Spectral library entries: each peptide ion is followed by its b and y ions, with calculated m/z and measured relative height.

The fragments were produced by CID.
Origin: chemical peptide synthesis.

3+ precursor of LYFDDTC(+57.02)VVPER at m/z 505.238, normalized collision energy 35
175.119 : 3 = y1
201.111 : 9 = y3++
250.645 : 22 = y4++
277.155 : 29 = b2
300.179 : 1 = y5++
304.162 : 2 = y2
380.195 : 1 = y6++
401.214 : 100 = y3
424.223 : 4 = b3
488.232 : 12 = y8++
500.283 : 32 = y4
539.250 : 4 = b4
599.351 : 9 = y5
619.280 : 24 = y10++
654.277 : 1 = b5
700.811 : 2 = y11++
755.325 : 1 = b6
759.382 : 1 = y6
860.429 : 1 = y7
915.355 : 1 = b7
1014.424 : 2 = b8
1113.492 : 1 = b9

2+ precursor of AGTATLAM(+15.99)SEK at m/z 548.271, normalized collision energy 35
230.114 : 7 = b3
276.155 : 3 = y2
291.134 : 1 = y5++
301.151 : 11 = b4
347.676 : 1 = y6++
363.187 : 24 = y3
398.199 : 1 = y7++
402.198 : 11 = b5
433.718 : 3 = y8++
484.242 : 24 = y9++
510.223 : 29 = y4
512.753 : 5 = y10++
515.282 : 28 = b6
581.260 : 100 = y5
586.320 : 8 = b7
694.344 : 58 = y6
733.355 : 10 = b8
795.392 : 92 = y7
820.387 : 3 = b9
866.429 : 23 = y8
949.430 : 10 = b10
967.477 : 2 = y9
1024.498 : 1 = y10

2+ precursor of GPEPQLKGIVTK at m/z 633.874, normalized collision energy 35
248.160 : 13 = y2
284.124 : 11 = b3
323.218 : 1 = y6++
347.229 : 7 = y3
379.760 : 1 = y7++
381.177 : 1 = b4
443.790 : 2 = y8++
460.313 : 2 = y4
492.316 : 100 = y9++
509.235 : 2 = b5
510.298 : 1 = b10++
517.334 : 17 = y5
556.837 : 4 = y10++
560.822 : 2 = b11++
605.364 : 7 = y11++
622.320 : 8 = b6
645.429 : 9 = y6
750.414 : 6 = b7
758.513 : 11 = y7
807.436 : 2 = b8
886.572 : 3 = y8
920.520 : 12 = b9
983.625 : 72 = y9
1019.588 : 24 = b10
1112.667 : 5 = y10
1120.636 : 13 = b11

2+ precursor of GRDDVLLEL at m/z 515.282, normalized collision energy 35
214.130 : 1 = b2
261.145 : 11 = y2
272.130 : 1 = b5++
328.672 : 1 = b6++
329.157 : 1 = b3
374.229 : 8 = y3
385.214 : 6 = b7++
444.184 : 1 = b4
449.735 : 100 = b8++
487.313 : 4 = y4
543.252 : 6 = b5
586.381 : 1 = y5
656.336 : 15 = b6
701.408 : 1 = y6
769.420 : 47 = b7
816.435 : 1 = y7
898.463 : 19 = b8

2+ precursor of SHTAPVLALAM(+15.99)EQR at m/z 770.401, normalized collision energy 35
225.098 : 9 = b2
303.178 : 3 = y2
326.146 : 10 = b3
389.216 : 1 = b8++
397.183 : 19 = b4
417.711 : 1 = y7++
432.220 : 2 = y3
474.253 : 1 = y8++
481.277 : 1 = b10++
494.236 : 2 = b5
572.313 : 4 = y10++
579.255 : 7 = y4
593.304 : 4 = b6
607.832 : 5 = y11++
619.316 : 1 = b12++
650.293 : 12 = y5
658.356 : 2 = y12++
683.345 : 1 = b13++
706.388 : 11 = b7
726.885 : 6 = y13++
763.377 : 11 = y6
777.425 : 4 = b8
834.414 : 15 = y7
890.509 : 9 = b9
947.498 : 10 = y8
961.547 : 7 = b10
1046.566 : 3 = y9
1108.582 : 2 = b11
1143.619 : 100 = y10
1214.656 : 35 = y11
1237.625 : 4 = b12
1315.704 : 30 = y12
1365.683 : 3 = b13
1452.763 : 1 = y13

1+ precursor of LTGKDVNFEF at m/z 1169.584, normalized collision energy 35
400.255 : 3 = b4
442.197 : 1 = y3
515.282 : 9 = b5
556.240 : 1 = y4
614.351 : 37 = b6
655.309 : 1 = y5
728.394 : 24 = b7
770.336 : 1 = y6
875.462 : 61 = b8
898.430 : 8 = y7
955.452 : 42 = y8
1004.505 : 100 = b9
1056.500 : 6 = y9

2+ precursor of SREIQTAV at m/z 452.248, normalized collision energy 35
189.123 : 3 = y2
244.140 : 1 = b2
290.171 : 6 = y3
358.190 : 2 = b6++
373.183 : 1 = b3
393.709 : 100 = b7++
408.732 : 1 = y7++
418.230 : 3 = y4
486.267 : 4 = b4
531.314 : 1 = y5
614.326 : 13 = b5
660.356 : 1 = y6
715.373 : 9 = b6
786.410 : 23 = b7
816.457 : 1 = y7

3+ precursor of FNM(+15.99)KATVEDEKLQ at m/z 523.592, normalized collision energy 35
147.076 : 1 = y1
259.153 : 1 = y4++
260.160 : 3 = y2
262.119 : 14 = b2
269.128 : 1 = b4++
304.647 : 1 = b5++
316.666 : 2 = y5++
355.171 : 15 = b6++
388.255 : 7 = y3
404.705 : 26 = b7++
409.154 : 5 = b3
430.722 : 13 = y7++
469.226 : 51 = b8++
481.245 : 2 = y8++
516.764 : 1 = y9++
517.298 : 3 = y4
526.740 : 1 = b9++
537.249 : 4 = b4
580.812 : 10 = y10++
591.261 : 10 = b10++
608.286 : 8 = b5
632.325 : 67 = y5
654.329 : 66 = y11++
655.308 : 20 = b11++
709.334 : 24 = b6
711.351 : 100 = y12++
711.850 : 100 = b12++
761.368 : 67 = y6
808.402 : 23 = b7
860.436 : 8 = y7
937.445 : 4 = b8
961.484 : 2 = y8
1032.521 : 1 = y9
1052.472 : 1 = b9
1160.616 : 1 = y10
1181.514 : 2 = b10
1309.609 : 1 = b11

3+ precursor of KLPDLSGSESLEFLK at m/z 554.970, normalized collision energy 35
204.136 : 1 = y3++
242.186 : 14 = b2
260.197 : 9 = y2
268.658 : 1 = y4++
284.179 : 1 = b5++
325.200 : 7 = y5++
327.695 : 7 = b6++
339.239 : 1 = b3
356.205 : 2 = b7++
368.716 : 19 = y6++
399.721 : 25 = b8++
407.265 : 37 = y3
433.237 : 7 = y7++
454.266 : 9 = b4
464.243 : 63 = b9++
476.753 : 15 = y8++
505.264 : 22 = y9++
507.759 : 49 = b10++
536.308 : 79 = y4
548.780 : 18 = y10++
564.301 : 7 = b11++
567.350 : 22 = b5
605.322 : 1 = y11++
628.822 : 39 = b12++
649.392 : 44 = y5
654.382 : 26 = b6
662.835 : 1 = y12++
702.356 : 49 = b13++
711.362 : 37 = y13++
711.404 : 37 = b7
736.424 : 99 = y6
758.898 : 100 = b14++
767.904 : 3 = y14++
798.436 : 8 = b8
865.467 : 20 = y7
927.478 : 10 = b9
952.499 : 4 = y8
1009.520 : 5 = y9
1014.510 : 4 = b10
1096.552 : 1 = y10
1127.594 : 1 = b11
1256.637 : 1 = b12
1403.705 : 1 = b13

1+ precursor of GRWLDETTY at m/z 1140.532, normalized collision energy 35
384.177 : 1 = y3
400.209 : 2 = b3
513.219 : 8 = y4
513.293 : 8 = b4
628.246 : 100 = y5
628.320 : 100 = b5
741.330 : 1 = y6
757.363 : 20 = b6
858.410 : 2 = b7
927.409 : 2 = y7
959.458 : 26 = b8
1083.510 : 1 = y8